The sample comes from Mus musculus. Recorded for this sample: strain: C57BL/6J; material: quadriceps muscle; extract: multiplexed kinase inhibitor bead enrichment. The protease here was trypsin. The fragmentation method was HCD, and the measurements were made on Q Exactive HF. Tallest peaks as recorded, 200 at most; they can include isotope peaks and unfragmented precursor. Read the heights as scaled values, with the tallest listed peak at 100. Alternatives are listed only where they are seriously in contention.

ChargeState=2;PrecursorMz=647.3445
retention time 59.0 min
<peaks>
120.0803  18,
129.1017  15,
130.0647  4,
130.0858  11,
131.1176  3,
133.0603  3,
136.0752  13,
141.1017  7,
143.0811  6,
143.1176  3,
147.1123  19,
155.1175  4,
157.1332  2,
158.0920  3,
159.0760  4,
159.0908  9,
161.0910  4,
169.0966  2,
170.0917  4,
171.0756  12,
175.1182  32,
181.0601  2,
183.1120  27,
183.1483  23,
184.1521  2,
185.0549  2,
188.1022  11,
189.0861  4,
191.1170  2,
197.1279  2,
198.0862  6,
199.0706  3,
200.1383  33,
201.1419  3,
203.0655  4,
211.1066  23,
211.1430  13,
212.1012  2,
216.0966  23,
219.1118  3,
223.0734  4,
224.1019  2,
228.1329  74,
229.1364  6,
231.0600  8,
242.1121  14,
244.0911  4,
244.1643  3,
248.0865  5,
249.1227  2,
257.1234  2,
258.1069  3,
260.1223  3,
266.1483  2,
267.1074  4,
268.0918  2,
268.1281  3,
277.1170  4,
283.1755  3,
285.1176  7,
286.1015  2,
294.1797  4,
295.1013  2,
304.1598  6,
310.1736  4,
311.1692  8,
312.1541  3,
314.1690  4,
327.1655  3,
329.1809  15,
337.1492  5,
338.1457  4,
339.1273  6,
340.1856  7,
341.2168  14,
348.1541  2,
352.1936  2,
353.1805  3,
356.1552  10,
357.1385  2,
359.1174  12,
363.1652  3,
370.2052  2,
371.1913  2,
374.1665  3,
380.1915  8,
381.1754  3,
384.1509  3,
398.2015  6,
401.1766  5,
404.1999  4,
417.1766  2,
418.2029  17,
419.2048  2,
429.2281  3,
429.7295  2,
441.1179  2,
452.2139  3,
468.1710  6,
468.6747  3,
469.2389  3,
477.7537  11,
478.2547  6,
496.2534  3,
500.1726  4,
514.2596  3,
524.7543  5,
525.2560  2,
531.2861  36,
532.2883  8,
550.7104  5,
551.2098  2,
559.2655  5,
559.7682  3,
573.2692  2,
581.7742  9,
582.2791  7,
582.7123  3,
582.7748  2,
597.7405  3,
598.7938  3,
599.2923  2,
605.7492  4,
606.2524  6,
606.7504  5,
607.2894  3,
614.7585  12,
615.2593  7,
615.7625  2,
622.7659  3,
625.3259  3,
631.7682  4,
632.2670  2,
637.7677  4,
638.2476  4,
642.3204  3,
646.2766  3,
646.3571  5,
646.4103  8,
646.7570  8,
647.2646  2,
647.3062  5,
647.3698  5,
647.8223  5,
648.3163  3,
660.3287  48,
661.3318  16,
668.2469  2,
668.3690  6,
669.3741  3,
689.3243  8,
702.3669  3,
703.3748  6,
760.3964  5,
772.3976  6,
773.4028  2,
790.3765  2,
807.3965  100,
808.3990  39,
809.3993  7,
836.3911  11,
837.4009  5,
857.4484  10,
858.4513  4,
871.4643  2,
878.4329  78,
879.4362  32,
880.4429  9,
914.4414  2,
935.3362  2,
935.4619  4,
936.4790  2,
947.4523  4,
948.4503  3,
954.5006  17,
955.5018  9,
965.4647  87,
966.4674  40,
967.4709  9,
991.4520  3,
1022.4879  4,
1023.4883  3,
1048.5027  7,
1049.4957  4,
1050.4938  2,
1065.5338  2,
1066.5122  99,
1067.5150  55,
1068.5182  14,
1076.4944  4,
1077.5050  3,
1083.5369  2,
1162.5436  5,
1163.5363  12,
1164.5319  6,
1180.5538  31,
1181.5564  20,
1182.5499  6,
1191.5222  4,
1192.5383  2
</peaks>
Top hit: PIEPPGPPTNFK
Certainty: 0.99
Formula: C61H92N14O17 | Monoisotopic mass: 1292.6765 Da | Mass error: -1.6 ppm | Explained intensity: 20% | Bonds covered: 7 of 11 | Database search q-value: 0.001 | Source protein: Titin (Ttn, A2ASS6) | Protein's organism: Mus musculus | Measured neutral mass: 1292.674 Da | Stretches of unproven order: P1-I2, P7-N10
Explained peaks:
- y_1, 147.1123
- y_2, 294.1797
- y_6, 703.3748
- y_6++, 352.1936
- y_7, 760.3964
- y_8, 857.4484
- y_8++, 429.2281
- y_9, 954.5006
- y_9++, 477.7537
- y_10, 1083.5369
- b_2, 211.1430
- b_3, 340.1856
- y_1-H2O, 129.1017
- y_1-NH3, 130.0858
- y_9-NH3++, 469.2389
- y_10-H2O, 1065.5338
- y_10-NH3, 1066.5122
- a_2, 183.1483
- Imm-F, 120.0803
- a_2 isotope, 184.1521
- y_8++ isotope, 429.7295
- y_9++ isotope, 478.2547
- y_8 isotope, 858.4513
- y_9 isotope, 955.5018
- y_10-NH3 isotope, 1067.5150
- y_10-NH3 2nd isotope, 1068.5182